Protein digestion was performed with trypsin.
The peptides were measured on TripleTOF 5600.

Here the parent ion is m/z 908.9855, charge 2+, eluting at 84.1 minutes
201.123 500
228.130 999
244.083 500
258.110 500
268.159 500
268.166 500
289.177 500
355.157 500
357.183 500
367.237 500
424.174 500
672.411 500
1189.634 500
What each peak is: no assignments
Proposed peptide: unidentified
Observed mass: 1815.956 Da